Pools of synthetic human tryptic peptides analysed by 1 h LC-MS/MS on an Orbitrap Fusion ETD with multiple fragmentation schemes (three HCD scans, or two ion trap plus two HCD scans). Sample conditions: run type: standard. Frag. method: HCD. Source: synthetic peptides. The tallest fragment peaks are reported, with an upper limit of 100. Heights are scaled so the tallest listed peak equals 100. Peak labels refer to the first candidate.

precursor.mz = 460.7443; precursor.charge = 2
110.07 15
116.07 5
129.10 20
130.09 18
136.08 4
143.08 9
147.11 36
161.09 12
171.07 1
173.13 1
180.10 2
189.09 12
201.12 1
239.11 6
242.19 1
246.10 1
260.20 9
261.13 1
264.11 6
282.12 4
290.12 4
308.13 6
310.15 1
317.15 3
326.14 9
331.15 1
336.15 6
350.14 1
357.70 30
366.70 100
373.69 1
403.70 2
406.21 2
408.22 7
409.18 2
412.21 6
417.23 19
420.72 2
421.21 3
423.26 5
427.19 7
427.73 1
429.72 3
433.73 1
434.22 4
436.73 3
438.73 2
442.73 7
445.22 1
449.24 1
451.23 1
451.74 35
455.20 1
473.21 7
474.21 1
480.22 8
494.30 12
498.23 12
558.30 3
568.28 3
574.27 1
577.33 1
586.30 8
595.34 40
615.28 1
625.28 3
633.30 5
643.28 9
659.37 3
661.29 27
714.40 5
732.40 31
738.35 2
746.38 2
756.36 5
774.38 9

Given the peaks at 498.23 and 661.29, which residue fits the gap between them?
Measured gap 163.06 versus residue mass 163.06: a match to tyrosine (Y).

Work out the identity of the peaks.
y1 +K 147.11, y2 +I 260.20, y3 +Y 423.26, y4 +A 494.30, y5 +T 595.34, y6 +H 732.40, y6++ 366.70, y7++ +T 417.23, b2 +ST 189.09, b3 +H 326.14, b4 +T 427.19, b5 +A 498.23, b6 +Y 661.29, b6++ 331.15, b7 +I 774.38, y1-H2O 129.10, y1-NH3 130.09, y2-H2O 242.19, y6-H2O 714.40, y6-H2O++ 357.70, y7-H2O++ 408.22, b2-H2O 171.07, b3-H2O 308.13, b4-H2O 409.18, b5-H2O 480.22, b6-H2O 643.28, b7-H2O 756.36, a2 161.09, a6 633.30, a7 746.38, precursor-H2O++ 451.74, TH internal 239.11, HTA internal 310.15, TAY internal 336.15, HTAY internal 473.21, imm. H 110.07, imm. Y 136.08

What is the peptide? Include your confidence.
STHTAYIK, probability 99%

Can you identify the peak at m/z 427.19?
Ion b4 is the peak at m/z 427.19: the first 4 residues (STHT), charge 1+.

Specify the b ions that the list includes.
b2, b3, b4, b5, b6 and b7.

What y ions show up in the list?
y1, y2, y3, y4, y5, y6 and y7.

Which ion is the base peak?
mz=366.70; ion=y6++; description=the last 6 residues (HTAYIK), charge 2+